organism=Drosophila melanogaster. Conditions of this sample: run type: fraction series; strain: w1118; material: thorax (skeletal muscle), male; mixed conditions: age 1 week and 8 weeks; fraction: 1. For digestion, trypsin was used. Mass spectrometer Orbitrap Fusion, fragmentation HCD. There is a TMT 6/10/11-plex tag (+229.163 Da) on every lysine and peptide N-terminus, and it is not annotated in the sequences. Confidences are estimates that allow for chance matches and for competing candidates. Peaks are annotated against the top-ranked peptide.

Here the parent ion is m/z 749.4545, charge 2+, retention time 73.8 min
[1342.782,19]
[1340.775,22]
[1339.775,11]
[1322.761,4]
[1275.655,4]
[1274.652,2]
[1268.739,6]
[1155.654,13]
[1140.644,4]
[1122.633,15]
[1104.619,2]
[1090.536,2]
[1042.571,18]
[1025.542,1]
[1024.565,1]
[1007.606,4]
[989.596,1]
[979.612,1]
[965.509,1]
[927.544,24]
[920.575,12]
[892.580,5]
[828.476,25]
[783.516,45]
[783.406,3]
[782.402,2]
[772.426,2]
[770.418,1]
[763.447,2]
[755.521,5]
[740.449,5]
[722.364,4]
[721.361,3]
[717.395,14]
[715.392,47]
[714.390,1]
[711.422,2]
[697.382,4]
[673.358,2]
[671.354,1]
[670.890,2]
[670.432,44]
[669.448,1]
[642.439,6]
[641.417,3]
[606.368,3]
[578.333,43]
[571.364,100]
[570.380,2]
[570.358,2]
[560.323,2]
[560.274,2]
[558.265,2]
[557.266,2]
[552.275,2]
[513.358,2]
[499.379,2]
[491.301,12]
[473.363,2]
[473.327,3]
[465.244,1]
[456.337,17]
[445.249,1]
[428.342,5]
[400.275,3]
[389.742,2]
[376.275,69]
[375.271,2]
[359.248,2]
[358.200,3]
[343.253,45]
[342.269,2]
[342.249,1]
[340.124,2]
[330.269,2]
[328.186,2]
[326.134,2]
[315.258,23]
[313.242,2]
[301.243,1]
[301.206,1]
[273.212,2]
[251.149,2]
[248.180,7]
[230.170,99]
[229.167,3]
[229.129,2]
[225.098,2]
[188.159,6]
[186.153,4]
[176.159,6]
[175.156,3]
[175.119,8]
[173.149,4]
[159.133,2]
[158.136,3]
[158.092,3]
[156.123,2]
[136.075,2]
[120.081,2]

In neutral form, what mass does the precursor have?
A neutral mass of 1496.894 Da follows from (m/z − 1.00728) × 2.

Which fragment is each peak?
* 225.098 = HS internal
* 230.170 = intact tag
* 251.149 = LH internal
* 315.258 = a1
* 328.186 = IDV internal
* 340.124 = HSD internal
* 343.253 = b1
* 358.200 = y4^2
* 359.248 = y1-NH3
* 376.275 = y1
* 428.342 = a2
* 456.337 = b2
* 465.244 = DVLH internal
* 491.301 = y2
* 560.323 = y3-H2O
* 571.364 = b3
* 578.333 = y3
* 642.439 = a4
* 670.432 = b4
* 697.382 = y4-H2O
* 715.392 = y4
* 740.449 = prec-H2O^2
* 755.521 = a5
* 783.516 = b5
* 828.476 = y5
* 892.580 = a6
* 920.575 = b6
* 927.544 = y6
* 979.612 = a7
* 989.596 = b7-H2O
* 1007.606 = b7
* 1024.565 = y7-H2O
* 1025.542 = y7-NH3
* 1042.571 = y7
* 1104.619 = b8-H2O
* 1122.633 = b8
* 1155.654 = y8

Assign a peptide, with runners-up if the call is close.
LIDVLHSDK
Probability: 99%

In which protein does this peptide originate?
Cyclin-dependent kinase 5 homolog (Cdk5, P48609), residues 66 to 74.

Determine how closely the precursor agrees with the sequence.
The theoretical value, m/z 749.4557, yields a relative error of -1.6 ppm.

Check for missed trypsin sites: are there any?
No missed sites.

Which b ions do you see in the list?
b1, b2, b3, b4, b5, b6, b7 and b8.